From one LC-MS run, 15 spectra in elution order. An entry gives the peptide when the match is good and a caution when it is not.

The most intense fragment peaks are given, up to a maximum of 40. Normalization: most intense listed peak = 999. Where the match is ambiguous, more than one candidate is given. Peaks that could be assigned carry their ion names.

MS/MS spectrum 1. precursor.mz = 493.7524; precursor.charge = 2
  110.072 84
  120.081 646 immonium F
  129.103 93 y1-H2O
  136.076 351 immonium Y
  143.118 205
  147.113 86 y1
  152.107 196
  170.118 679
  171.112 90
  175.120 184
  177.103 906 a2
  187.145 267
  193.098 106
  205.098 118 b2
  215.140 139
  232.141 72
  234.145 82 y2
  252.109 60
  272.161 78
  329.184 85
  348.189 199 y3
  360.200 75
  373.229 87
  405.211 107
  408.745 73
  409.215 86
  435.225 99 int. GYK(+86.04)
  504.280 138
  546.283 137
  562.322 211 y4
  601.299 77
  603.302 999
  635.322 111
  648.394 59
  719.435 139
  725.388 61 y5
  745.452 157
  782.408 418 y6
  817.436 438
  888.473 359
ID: GFGYK(+86.04)NSK
Estimated probability: 0.90
Next best: none close
Monoisotopic mass: 985.4869 Da
Protein: Peptidyl-prolyl cis-trans isomerase B (Ppib, P24369)
Species: Mus musculus

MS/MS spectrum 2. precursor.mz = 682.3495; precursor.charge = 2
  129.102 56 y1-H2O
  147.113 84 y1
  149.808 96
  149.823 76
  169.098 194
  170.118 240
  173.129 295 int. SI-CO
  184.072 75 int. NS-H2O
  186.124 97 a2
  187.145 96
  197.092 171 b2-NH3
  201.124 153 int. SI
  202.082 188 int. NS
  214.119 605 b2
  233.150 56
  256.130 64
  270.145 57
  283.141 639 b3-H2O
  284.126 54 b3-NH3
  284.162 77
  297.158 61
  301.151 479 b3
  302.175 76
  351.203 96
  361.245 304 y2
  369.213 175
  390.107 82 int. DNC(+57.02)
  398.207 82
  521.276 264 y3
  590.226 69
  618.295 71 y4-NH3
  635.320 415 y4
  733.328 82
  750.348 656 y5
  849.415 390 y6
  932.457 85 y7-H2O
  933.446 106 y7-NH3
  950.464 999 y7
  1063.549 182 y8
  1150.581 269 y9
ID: VNSITVDNC(+57.02)K(+86.04)K
Estimated probability: 0.85
Next best: another sequence or form (prob. 0.15)
Monoisotopic mass: 1362.6813 Da
Protein: Adenylyl cyclase-associated protein 2 (Cap2, Q9CYT6)
Species: Mus musculus

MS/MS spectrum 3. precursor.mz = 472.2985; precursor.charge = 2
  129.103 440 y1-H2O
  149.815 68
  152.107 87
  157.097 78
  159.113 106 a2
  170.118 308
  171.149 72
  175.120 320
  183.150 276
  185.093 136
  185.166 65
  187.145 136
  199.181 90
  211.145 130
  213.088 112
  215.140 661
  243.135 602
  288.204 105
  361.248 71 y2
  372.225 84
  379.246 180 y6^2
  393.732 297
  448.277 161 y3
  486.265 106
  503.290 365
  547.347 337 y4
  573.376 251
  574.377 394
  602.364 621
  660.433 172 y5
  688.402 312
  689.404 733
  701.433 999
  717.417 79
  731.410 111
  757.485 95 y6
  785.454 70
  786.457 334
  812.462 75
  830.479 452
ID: VSPIVSK(+86.04)K
Estimated probability: 0.40
Next best: another sequence or form (prob. 0.60)

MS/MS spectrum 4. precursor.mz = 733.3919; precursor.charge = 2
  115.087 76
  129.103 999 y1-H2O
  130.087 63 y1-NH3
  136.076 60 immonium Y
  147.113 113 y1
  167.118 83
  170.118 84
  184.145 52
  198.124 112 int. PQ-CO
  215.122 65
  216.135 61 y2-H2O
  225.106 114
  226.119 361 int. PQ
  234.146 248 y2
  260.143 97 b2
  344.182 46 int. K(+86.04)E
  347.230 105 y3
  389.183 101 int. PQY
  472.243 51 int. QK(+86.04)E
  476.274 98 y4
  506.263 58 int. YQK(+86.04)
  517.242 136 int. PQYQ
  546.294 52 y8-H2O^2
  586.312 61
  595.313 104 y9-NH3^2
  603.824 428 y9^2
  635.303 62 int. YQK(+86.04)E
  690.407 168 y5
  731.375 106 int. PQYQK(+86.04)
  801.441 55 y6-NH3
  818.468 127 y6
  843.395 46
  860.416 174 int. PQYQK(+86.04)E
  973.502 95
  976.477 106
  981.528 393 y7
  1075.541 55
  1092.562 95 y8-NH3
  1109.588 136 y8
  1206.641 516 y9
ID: KMPQYQK(+86.04)ELSK
Estimated probability: 0.90
Next best: none close
Monoisotopic mass: 1464.7647 Da
Protein: Syntaxin-binding protein 1 (Stxbp1, O08599)
Species: Mus musculus

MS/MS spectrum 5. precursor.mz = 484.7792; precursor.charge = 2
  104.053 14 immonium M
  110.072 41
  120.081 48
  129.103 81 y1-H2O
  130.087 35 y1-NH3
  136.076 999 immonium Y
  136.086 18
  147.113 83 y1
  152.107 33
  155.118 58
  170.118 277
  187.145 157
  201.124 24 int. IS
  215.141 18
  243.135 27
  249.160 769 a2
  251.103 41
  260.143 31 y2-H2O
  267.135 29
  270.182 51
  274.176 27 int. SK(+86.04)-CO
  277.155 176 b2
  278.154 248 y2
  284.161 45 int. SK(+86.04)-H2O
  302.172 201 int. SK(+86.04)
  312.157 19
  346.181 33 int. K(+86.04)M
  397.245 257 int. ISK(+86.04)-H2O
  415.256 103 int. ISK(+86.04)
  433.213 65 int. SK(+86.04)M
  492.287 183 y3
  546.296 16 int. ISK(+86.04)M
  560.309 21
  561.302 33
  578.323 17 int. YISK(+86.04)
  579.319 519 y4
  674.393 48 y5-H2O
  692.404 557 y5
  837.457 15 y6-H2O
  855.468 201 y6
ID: LYISK(+86.04)MK
Estimated probability: 0.90
Next best: none close
Monoisotopic mass: 967.5412 Da

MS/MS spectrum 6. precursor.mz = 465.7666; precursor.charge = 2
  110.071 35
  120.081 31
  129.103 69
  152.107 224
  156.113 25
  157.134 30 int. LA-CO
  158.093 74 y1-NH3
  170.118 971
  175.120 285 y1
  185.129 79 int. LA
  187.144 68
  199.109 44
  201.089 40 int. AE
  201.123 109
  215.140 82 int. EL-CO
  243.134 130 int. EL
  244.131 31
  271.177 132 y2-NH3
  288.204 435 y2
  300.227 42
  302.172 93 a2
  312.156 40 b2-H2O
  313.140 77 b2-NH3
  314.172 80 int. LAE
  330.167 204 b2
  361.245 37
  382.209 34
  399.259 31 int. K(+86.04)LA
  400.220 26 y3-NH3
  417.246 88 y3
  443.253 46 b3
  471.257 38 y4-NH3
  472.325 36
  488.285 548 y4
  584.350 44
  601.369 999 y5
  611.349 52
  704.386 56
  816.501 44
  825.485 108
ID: DK(+86.04)LAELR
Estimated probability: 0.90
Next best: none close
Monoisotopic mass: 929.5182 Da
Protein: Hypoxia up-regulated protein 1 (Hyou1, Q9JKR6)
Species: Mus musculus

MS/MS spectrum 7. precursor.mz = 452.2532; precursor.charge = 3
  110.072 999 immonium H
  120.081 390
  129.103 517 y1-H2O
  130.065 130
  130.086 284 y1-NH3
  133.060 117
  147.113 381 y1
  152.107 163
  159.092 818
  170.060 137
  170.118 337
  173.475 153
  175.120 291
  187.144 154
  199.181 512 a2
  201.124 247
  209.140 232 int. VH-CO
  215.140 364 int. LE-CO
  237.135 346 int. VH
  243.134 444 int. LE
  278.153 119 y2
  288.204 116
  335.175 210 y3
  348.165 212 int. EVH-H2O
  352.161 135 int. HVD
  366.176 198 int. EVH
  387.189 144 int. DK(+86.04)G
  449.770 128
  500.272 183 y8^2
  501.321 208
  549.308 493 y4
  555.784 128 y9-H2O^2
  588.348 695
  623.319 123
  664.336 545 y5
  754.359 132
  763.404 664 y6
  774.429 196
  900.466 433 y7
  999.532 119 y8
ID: ILEVHVDK(+86.04)GMK
Estimated probability: 0.90
Next best: none close
Monoisotopic mass: 1353.7326 Da
Protein: DnaJ homolog subfamily A member 2 (Dnaja2, Q9QYJ0)
Species: Mus musculus

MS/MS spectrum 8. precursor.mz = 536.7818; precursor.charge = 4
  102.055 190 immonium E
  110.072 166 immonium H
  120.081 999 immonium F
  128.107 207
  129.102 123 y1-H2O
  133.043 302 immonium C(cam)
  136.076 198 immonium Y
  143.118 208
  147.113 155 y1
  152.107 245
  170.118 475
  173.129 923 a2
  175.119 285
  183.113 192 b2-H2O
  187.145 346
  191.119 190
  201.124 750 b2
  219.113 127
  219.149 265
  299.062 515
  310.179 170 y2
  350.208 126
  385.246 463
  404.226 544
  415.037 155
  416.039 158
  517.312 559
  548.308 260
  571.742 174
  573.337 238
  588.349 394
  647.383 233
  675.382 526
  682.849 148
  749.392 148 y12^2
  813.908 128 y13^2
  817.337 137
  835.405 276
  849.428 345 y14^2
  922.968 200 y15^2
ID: VTVFAEGC(+57.02)HGHLAK(+86.04)QLYK
Estimated probability: 0.30
Next best: another sequence or form (prob. 0.70)

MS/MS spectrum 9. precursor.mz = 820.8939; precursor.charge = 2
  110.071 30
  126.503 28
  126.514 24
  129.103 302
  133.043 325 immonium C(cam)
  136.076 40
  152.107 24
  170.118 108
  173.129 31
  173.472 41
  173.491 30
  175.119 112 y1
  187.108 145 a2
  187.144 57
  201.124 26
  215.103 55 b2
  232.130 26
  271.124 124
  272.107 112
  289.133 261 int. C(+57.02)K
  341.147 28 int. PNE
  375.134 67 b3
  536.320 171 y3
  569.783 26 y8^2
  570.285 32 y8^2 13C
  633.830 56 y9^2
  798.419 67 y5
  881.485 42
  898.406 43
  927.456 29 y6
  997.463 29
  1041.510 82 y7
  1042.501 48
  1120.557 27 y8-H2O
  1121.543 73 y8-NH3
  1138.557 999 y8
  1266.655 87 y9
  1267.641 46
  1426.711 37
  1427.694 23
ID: DVC(+57.02)KPNEFDK(+86.04)FR
Estimated probability: 0.90
Next best: none close
Monoisotopic mass: 1639.7664 Da
Protein: Protein Shroom2 (Shroom2, A2ALU4)
Species: Mus musculus

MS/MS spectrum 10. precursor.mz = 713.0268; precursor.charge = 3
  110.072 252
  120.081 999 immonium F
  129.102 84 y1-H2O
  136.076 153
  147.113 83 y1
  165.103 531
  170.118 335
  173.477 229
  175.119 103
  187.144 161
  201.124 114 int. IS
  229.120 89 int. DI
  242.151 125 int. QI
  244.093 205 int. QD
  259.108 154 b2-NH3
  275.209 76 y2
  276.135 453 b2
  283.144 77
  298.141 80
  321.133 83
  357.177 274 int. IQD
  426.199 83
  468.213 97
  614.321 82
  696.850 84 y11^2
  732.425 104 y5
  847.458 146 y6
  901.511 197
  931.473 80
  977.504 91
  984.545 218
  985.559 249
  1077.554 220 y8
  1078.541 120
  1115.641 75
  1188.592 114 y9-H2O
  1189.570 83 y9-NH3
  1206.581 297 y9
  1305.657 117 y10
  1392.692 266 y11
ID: FQIQDISVETEDNK(+86.04)EKK
Estimated probability: 0.85
Next best: another sequence or form (prob. 0.15)
Monoisotopic mass: 2136.0586 Da

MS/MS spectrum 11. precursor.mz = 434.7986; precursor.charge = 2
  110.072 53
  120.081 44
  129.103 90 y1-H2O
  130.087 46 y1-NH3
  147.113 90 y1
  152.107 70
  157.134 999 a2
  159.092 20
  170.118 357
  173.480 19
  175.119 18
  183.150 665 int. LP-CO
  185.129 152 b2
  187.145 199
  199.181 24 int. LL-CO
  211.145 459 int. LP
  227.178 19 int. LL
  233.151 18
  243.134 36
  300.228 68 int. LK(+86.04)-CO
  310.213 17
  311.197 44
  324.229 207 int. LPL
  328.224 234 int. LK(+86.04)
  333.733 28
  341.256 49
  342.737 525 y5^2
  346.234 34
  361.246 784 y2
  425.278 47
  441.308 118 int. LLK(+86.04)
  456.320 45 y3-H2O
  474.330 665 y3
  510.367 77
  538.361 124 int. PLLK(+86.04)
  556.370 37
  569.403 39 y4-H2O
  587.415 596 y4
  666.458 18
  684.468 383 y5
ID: ALPLLK(+86.04)K
Estimated probability: 0.90
Next best: none close
Monoisotopic mass: 867.5793 Da
Protein: Novel acetylcholine receptor chaperone (Tmem35a, Q9D328)
Species: Mus musculus

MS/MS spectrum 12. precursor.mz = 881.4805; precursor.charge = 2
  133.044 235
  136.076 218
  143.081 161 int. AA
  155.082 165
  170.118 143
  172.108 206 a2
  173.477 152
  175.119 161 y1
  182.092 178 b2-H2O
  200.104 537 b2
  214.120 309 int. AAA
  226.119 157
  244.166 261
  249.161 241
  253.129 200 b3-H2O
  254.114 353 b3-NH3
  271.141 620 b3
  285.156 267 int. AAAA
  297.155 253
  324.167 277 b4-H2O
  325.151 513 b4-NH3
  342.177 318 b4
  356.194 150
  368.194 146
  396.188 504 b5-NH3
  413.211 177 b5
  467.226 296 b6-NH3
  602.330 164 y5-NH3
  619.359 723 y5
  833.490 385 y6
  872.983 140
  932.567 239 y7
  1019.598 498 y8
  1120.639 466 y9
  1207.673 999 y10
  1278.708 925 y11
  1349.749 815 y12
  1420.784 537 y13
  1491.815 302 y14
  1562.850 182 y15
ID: QAAAAAASTSVK(+86.04)PIFSR
Estimated probability: 0.90
Next best: none close
Monoisotopic mass: 1760.9421 Da
Protein: NADH dehydrogenase [ubiquinone] 1 alpha subcomplex subunit 6 (Ndufa6, Q9CQZ5)
Species: Mus musculus

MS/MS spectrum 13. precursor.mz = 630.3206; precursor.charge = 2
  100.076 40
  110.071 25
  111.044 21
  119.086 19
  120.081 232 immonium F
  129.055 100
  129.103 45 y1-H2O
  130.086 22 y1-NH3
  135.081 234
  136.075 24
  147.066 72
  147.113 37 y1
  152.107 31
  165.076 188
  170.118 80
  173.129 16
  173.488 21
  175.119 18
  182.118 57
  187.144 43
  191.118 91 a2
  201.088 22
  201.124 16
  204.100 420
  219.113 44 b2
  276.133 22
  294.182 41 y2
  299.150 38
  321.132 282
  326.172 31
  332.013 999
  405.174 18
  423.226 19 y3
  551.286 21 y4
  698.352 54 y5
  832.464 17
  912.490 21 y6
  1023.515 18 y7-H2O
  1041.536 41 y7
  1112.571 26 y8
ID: FAEK(+86.04)FQEFK
Estimated probability: 0.75
Next best: another sequence or form (prob. 0.25)

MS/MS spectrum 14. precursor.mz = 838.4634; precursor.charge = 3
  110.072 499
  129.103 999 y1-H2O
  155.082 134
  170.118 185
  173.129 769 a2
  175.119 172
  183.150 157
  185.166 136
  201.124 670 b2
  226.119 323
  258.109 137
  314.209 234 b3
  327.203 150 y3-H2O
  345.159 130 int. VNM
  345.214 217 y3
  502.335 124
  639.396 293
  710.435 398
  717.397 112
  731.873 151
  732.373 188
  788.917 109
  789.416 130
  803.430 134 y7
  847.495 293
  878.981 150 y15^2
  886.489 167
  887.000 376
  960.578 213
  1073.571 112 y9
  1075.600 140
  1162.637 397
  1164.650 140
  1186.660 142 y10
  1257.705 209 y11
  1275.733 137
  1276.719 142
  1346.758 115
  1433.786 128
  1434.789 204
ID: TVIVNMVDVAK(+86.04)ALNRPPTYPTK
Estimated probability: 0.35
Next best: another sequence or form (prob. 0.65)

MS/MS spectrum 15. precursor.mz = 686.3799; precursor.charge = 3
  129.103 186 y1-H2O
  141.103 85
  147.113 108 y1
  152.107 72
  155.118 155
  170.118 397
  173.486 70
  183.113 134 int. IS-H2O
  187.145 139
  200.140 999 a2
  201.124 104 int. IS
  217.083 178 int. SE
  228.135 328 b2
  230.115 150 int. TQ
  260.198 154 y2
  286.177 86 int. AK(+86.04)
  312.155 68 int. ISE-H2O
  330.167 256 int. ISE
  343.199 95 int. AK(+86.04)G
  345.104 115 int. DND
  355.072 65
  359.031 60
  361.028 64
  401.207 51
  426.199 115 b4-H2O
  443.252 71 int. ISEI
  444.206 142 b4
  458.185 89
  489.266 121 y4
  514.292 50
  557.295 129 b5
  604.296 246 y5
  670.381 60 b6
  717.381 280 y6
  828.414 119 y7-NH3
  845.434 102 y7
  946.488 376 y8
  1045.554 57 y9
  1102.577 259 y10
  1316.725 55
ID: NISEIIAK(+86.04)GVTQIDNDLK
Estimated probability: 0.90
Next best: none close
Monoisotopic mass: 2056.1052 Da
Protein: V-type proton ATPase subunit C 1 (Atp6v1c1, Q9Z1G3)
Species: Mus musculus

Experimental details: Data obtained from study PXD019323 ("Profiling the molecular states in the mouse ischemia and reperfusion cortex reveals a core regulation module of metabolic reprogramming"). The biological material was derived from Mus musculus. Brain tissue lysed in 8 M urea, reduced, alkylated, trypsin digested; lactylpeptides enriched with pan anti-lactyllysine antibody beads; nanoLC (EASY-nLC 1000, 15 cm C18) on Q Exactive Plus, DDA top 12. Digest: trypsin. Tandem mass spectra were obtained on Q Exactive Plus by means of HCD fragmentation.